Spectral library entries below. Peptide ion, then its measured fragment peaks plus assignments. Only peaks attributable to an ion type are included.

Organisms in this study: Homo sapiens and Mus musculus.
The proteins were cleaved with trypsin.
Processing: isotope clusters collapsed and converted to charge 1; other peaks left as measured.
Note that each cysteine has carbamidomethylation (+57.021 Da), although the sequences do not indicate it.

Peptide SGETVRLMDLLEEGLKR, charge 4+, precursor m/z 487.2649
102.055:0.442 (imm(E)), 117.066:0.327 (a_2), 145.060:0.553 (b_2), 175.118:0.061 (y_1), 187.070:0.124 (internal-GE), 201.123:0.130 (internal-TV), 274.103:0.059 (b_3), 292.678:0.065 (y_5-H2O^2+), 357.199:0.145 (y_6-H2O^2+), 422.744:0.102 (y_7^2+)
473.320:0.258 (y_4), 482.762:0.071 (precursor-H2O^4+), 602.356:0.377 (y_5), 731.397:0.907 (y_6), 844.480:0.060 (y_7), 1072.590:0.112 (y_9), 1571.885:0.229 (y_13), 1672.932:0.799 (y_14), 1783.965:0.228 (y_15-H2O), 1801.979:0.502 (y_15)
1858.997:1.000 (y_16)
Confidence in the match: near certain